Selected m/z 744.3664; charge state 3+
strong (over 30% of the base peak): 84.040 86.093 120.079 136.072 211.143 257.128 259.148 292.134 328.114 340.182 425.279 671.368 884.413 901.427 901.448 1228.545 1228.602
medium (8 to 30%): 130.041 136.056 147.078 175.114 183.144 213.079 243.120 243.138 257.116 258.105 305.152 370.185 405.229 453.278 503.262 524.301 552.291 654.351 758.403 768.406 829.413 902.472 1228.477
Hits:
1. RFTFFSDPDDLPLEIYQQ (90%)
Mods: none
Formula: C104H147N23O32
Calculated mass: 2230.0582 Da
Mass error: +8.6 ppm
Share of listed intensity explained: 27%
Bonds covered: 5 of 17
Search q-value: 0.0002
Measured neutral mass: 2230.077 Da
Order not shown by the fragments: R1-T3, F5-D7, P8-D10, L11-Q17
Peak labels:
120.08,immonium F
147.08,y1
257.13,y2-18
405.23,b3
453.28,internal LPLE
524.30,a4
552.29,b4
884.41,b7-17
901.43,b7
1228.55,b10

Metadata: Sample organism: Klebsiella pneumoniae. Sample conditions: extract: phosphopeptide enrichment. The protease used was trypsin. The instrument used was TripleTOF 5600.